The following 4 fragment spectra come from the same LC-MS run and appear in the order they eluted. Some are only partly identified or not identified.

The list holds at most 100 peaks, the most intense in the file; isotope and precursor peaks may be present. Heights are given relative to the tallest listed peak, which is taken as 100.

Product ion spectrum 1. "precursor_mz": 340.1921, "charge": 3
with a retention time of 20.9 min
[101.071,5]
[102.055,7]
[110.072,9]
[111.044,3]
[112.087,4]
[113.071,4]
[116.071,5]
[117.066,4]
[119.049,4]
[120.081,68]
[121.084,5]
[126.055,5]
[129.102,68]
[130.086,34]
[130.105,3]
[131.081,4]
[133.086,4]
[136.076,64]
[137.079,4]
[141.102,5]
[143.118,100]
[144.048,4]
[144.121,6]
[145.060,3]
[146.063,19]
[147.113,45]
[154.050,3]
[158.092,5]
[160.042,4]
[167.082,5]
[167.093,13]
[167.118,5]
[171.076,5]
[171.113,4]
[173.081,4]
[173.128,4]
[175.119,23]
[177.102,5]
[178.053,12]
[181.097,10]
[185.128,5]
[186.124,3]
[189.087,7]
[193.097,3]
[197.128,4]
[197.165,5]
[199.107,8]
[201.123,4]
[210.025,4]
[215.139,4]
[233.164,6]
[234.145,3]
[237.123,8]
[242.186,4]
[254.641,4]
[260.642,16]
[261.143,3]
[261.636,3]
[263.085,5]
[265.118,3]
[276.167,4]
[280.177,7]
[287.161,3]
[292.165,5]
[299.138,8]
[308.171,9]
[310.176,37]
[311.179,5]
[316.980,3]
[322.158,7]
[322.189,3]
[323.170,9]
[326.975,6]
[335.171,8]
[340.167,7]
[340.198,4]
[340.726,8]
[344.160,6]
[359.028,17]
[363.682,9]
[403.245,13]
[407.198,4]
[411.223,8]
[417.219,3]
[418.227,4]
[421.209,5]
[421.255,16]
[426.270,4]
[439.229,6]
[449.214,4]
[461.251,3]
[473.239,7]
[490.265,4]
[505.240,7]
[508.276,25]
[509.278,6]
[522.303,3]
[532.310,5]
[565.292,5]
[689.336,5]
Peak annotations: y1 +K at 147.113, y2 +Y at 310.176, y3 +Y at 473.239, y3++ at 237.123, b2 +KI at 242.186, y1-H2O at 129.102, y1-NH3 at 130.086, y2-H2O at 292.165, b4-H2O at 426.270, Y immonium at 136.076, y1-H2O isotope at 130.105, Y immonium isotope at 137.079, y2 isotope at 311.179
Putative peptide: KITTTYYK at M+1, 98%

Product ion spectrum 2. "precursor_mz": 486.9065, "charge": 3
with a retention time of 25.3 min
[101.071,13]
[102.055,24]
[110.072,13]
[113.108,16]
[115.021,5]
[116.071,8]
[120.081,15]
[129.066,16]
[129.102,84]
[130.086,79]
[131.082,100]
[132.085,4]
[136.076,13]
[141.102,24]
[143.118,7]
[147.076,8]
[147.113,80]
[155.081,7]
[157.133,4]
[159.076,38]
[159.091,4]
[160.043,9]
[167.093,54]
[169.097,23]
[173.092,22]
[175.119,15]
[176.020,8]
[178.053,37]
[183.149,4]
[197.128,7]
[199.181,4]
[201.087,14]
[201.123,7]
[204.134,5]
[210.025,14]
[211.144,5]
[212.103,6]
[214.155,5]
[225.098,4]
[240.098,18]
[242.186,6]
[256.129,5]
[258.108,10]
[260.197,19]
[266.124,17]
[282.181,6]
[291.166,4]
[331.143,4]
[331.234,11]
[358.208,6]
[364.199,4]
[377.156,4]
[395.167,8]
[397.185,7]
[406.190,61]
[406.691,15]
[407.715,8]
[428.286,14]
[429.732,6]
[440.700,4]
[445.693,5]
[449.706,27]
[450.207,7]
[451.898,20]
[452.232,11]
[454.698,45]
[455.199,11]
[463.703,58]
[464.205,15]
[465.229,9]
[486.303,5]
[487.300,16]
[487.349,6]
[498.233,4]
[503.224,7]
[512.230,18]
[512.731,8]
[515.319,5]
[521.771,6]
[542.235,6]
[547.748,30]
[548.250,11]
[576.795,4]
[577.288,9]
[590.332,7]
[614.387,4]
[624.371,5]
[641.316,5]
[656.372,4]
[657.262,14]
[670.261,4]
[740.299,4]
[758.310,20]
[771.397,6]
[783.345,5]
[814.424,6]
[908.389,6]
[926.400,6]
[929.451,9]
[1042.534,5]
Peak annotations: y1 +K at 147.113, y2 +L at 260.197, y3 +A at 331.234, y5 +C(+57.02)V at 590.332, y6++ +H at 364.199, y7 +S at 814.424, y7++ at 407.715, y8 +D at 929.451, y8++ at 465.229, y9 +L at 1042.534, y9++ at 521.771, b2 +SA at 159.076, y1-H2O at 129.102, y1-NH3 at 130.086, y2-H2O at 242.186, y10-H2O++ at 576.795, y10-NH3++ at 577.288, y11-H2O++ at 641.316, b5-NH3 at 512.230, a2 at 131.082, internal C(+57.02)VA at 331.143, Q immonium at 101.071, E immonium at 102.055, H immonium at 110.072, a2 isotope at 132.085
Putative peptide: SAEQLDSHC(+57.02)VALK at M+1, 99%

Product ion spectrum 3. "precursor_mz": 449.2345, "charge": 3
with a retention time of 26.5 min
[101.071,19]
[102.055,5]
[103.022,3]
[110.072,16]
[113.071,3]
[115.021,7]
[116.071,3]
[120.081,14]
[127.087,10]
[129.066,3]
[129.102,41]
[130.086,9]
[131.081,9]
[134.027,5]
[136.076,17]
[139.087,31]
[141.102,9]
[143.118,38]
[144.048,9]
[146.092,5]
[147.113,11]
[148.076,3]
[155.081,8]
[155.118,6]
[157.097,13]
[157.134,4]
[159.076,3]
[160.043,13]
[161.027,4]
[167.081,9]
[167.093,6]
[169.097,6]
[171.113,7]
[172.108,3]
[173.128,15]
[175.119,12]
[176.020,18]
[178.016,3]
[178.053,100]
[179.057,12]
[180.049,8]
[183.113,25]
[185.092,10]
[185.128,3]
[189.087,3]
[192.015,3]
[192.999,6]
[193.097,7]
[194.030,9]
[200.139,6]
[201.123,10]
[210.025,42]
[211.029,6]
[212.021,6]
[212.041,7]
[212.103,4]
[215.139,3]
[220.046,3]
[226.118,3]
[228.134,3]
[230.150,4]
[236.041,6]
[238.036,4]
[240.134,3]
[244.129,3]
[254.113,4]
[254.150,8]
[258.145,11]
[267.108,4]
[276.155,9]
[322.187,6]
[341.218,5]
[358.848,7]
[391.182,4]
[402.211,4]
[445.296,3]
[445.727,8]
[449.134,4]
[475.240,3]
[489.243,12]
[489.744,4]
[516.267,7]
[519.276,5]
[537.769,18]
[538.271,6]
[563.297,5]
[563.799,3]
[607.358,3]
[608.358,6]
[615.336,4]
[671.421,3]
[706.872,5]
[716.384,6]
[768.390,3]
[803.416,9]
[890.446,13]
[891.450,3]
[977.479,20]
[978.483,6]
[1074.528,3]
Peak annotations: y1 +R at 175.119, y2 +F at 322.187, y3 +H(+57.02) at 516.267, y4 +V at 615.336, y5 +T at 716.384, y6 +S at 803.416, y6++ at 402.211, y7 +S at 890.446, y7++ at 445.727, y8 +S at 977.479, y8++ at 489.243, y9 +P at 1074.528, y9++ at 537.769, y9+++ at 358.848, b2 +LS at 201.123, b2-H2O at 183.113, b3-H2O at 254.150, a2 at 173.128, H immonium at 110.072, F immonium at 120.081, y8++ isotope at 489.744, y9++ isotope at 538.271, y7 isotope at 891.450, y8 isotope at 978.483
Putative peptide: LSAPSSSTVH(+57.02)FR, 90%

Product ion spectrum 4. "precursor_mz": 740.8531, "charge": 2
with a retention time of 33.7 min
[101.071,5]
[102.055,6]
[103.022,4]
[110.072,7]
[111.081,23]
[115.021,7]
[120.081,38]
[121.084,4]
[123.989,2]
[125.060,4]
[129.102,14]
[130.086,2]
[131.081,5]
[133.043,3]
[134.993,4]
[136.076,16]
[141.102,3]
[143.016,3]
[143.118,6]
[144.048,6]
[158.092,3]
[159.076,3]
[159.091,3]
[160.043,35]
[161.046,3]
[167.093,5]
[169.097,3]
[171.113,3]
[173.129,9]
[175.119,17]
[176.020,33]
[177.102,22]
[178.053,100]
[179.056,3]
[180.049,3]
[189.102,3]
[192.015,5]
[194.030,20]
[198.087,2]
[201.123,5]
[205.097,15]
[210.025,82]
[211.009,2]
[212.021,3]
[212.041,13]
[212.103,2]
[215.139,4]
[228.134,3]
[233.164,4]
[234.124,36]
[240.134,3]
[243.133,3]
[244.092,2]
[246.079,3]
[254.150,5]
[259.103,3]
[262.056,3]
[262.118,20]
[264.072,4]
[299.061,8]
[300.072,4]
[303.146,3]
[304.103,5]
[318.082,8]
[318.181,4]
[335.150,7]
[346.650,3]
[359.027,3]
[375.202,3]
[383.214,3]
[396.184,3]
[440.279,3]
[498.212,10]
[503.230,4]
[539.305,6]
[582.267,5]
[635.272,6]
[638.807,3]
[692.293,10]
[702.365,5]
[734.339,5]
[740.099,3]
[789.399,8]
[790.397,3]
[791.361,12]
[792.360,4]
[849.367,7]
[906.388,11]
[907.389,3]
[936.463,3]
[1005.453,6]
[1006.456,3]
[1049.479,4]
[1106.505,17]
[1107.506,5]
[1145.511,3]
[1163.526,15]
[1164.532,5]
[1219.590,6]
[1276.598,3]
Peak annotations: y1 +R at 175.119, y2 +C(+57.02) at 335.150, y3 +Y at 498.212, y4 +H(+57.02) at 692.293, y5 +V at 791.361, y6 +D at 906.388, y7 +V at 1005.453, y7++ at 503.230, y8 +T at 1106.505, y9 +G at 1163.526, y9++ at 582.267, y10 +L at 1276.598, y10++ at 638.807, b2 +GF at 205.097, b3 +L at 318.181, b4 +G at 375.202, y1-NH3 at 158.092, y9-H2O at 1145.511, a2 at 177.102, H immonium at 110.072, F immonium at 120.081, C(cam) immonium at 133.043, Y immonium at 136.076, F immonium isotope at 121.084, y5 isotope at 792.360, y6 isotope at 907.389, y7 isotope at 1006.456, y8 isotope at 1107.506, y9 isotope at 1164.532
Putative peptide: GFLGTVDVH(+57.02)YC(+57.02)R, 75%

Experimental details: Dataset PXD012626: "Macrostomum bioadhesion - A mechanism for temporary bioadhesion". The sample derives from Macrostomum lignano. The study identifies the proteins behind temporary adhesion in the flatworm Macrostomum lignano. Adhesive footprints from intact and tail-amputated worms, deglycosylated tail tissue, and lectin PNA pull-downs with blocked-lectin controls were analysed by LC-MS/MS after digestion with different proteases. Sample conditions: strain: DV1; material: adhesive footprints. Cleavage enzyme: trypsin. For these measurements the instrument was Q Exactive and fragmentation was done by HCD.